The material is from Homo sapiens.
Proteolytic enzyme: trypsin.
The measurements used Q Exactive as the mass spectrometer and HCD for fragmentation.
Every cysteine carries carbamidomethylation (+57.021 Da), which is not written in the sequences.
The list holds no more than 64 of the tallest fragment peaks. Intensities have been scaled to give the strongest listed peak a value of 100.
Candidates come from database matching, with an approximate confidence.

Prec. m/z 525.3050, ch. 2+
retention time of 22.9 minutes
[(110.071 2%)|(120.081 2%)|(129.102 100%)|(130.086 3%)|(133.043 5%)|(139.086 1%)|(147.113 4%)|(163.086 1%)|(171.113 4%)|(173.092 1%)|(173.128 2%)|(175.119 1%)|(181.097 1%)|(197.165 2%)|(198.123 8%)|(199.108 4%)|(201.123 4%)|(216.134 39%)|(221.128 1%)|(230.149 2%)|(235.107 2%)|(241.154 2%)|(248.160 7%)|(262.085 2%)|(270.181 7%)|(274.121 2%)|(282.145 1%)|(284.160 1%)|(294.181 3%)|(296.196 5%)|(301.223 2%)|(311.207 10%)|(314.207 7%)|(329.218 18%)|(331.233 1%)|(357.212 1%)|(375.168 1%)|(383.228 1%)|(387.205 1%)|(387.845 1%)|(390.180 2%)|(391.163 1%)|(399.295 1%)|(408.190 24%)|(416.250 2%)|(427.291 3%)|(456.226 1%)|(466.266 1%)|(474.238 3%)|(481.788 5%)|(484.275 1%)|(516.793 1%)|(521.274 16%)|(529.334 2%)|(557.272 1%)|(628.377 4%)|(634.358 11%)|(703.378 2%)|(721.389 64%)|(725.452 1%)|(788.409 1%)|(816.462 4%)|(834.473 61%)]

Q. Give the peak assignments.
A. y(1) 147.113, y(2) 248.160, y(3) 408.190, y(4) 521.274, y(5) 634.358, y(6) 721.389, y(7) 834.473, y(8)++ 481.788, b(2) 216.134, b(3) 329.218, b(4) 416.250, b(5) 529.334, y(1)-H2O 129.102, y(1)-NH3 130.086, y(2)-H2O 230.149, y(3)-H2O 390.180, y(3)-NH3 391.163, y(6)-H2O 703.378, y(7)-H2O 816.462, b(2)-H2O 198.123, b(2)-NH3 199.108, b(3)-H2O 311.207, a(3) 301.223, parent-NH3++ 516.793, IS-CO internal 173.128, IS internal 201.123, CT internal 262.085, LC internal 274.121, ISL-H2O internal 296.196, ISL internal 314.207, LCT internal 375.168, LLC internal 387.205, ISLL internal 427.291, SLLC internal 474.238, imm(C(cam)) 133.043

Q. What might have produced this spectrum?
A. SKISLLCTK - firm

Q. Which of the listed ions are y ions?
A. y1, y2, y3, y4, y5, y6, y7 and y8.

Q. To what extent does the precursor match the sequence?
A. m/z (calc) = 525.3048; error = +0.4 ppm.

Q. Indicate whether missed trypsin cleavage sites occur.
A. 1 left uncut: after K2.